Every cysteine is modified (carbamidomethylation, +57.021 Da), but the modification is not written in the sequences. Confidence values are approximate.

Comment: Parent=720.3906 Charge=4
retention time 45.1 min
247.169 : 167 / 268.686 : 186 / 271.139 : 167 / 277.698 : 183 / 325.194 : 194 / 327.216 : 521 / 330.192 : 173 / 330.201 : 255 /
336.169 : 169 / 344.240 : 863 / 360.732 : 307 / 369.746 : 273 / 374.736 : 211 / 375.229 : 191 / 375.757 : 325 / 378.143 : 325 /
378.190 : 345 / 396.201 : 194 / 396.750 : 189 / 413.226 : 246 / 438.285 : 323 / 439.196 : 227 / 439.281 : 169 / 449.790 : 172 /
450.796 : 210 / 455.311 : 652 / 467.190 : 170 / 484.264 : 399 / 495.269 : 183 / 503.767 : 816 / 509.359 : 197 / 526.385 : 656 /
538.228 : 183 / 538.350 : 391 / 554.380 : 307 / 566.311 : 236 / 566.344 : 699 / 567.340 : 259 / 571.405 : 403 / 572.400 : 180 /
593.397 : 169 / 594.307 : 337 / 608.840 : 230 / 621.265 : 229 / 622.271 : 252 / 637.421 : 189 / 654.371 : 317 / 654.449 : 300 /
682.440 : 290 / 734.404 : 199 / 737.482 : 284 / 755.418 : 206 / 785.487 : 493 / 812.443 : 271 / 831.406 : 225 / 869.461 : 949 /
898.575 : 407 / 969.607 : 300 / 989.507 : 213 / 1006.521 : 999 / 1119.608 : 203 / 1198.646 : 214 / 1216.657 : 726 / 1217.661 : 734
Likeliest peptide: RLGKVQMLAQAAEEHPLHGGTGIAHTR - 0.99
Mods: none | Chemical formula: C123H204N42O36S | Backbone bonds with an ion: 13 of 26 | Neutral mass: 2877.533 Da | Residues whose order the peaks leave open: R1-G3, M7-H15, G22-I23, H25-R27
Peak annotations: b5-H2O(2+) 268.69, int AQA 271.14, b3 327.22, y3-NH3 396.20, y3 413.23, b4-NH3 438.29, b4 455.31, int AEEH 467.19, y4 484.26, y10(2+) 503.77, a5 526.39, b5 554.38, y6 654.37, b6 682.44, y7 755.42, y8 812.44, y9 869.46, y10 1006.52, y11 1119.61, y12-H2O 1198.65, y12 1216.66, y12 iso1 1217.66

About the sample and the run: Proteins were cut into peptides with trypsin.